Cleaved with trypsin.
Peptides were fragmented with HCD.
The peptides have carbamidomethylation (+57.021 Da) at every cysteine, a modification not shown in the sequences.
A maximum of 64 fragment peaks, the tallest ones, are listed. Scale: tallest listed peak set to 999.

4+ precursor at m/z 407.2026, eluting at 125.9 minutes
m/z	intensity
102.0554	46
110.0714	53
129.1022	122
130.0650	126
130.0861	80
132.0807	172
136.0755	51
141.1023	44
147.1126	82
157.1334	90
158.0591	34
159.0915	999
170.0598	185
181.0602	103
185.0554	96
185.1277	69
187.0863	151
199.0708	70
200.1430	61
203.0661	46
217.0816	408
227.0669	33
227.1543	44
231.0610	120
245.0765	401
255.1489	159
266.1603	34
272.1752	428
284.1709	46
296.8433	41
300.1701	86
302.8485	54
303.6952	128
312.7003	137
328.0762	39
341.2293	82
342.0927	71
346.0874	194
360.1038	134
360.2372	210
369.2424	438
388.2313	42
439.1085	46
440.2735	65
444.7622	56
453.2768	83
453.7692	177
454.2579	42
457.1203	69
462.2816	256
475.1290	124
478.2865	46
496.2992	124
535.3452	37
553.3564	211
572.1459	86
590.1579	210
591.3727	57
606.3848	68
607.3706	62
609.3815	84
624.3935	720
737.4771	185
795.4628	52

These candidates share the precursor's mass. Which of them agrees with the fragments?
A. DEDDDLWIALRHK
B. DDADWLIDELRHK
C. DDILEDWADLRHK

Candidate A. Number of matched b and y ions: 13 for A, 5 for B and 5 for C.

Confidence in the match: secure, 99%
Peak annotations:
147.1126,y(1)
284.1709,y(2)
440.2735,y(3)
553.3564,y(4)
624.3935,y(5)
312.7003,y(5)²⁺
737.4771,y(6)
369.2424,y(6)²⁺
462.2816,y(7)²⁺
245.0765,b(2)
360.1038,b(3)
475.1290,b(4)
590.1579,b(5)
129.1022,y(1)-H2O
130.0861,y(1)-NH3
266.1603,y(2)-H2O
535.3452,y(4)-H2O
607.3706,y(5)-NH3
453.7692,y(7)-NH3²⁺
227.0669,b(2)-H2O
342.0927,b(3)-H2O
457.1203,b(4)-H2O
572.1459,b(5)-H2O
217.0816,a(2)
157.1334,internal-IA-CO
185.1277,internal-IA
203.0661,internal-DD-CO
231.0610,internal-DD
272.1752,internal-LW-CO
300.1701,internal-LW
341.2293,internal-ALR
346.0874,internal-DDD
478.2865,internal-ALRH
102.0554,imm. E
110.0714,imm. H
159.0915,imm. W